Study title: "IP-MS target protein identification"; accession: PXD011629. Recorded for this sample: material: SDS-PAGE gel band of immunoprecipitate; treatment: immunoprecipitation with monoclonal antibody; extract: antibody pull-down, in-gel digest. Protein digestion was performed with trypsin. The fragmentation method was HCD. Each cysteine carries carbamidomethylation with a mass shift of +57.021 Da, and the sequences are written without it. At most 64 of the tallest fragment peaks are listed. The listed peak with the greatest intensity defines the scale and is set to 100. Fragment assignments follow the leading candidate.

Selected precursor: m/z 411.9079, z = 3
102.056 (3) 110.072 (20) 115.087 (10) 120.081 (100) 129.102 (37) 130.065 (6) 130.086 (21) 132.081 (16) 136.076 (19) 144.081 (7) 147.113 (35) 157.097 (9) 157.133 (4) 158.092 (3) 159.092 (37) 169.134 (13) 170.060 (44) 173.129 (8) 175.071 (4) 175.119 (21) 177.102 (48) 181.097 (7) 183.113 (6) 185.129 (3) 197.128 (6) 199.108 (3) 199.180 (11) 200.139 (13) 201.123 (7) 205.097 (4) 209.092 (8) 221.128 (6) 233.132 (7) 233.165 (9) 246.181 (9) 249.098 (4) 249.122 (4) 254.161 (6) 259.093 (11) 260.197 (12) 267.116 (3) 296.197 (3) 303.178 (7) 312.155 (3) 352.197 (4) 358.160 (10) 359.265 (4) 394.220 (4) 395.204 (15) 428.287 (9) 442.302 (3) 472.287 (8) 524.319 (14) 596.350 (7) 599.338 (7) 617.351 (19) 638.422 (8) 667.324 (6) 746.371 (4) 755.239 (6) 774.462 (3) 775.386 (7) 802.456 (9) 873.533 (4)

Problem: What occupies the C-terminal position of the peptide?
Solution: K = lysine.

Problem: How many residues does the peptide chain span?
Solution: Number of residues: 11.

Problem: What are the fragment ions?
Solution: y1-H2O at 129.10, y1-NH3 at 130.09, y1 at 147.11, Imm-W at 159.09, y3²⁺ at 173.13, y2 at 246.18, y4 at 442.30, y10²⁺ at 524.32, b7-NH3 at 775.39

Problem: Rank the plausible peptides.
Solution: WPRPASPPVVK, 99%

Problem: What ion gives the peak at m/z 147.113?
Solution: m/z 147.113 is assigned as y1, that is, the last residue (K), charge 1+.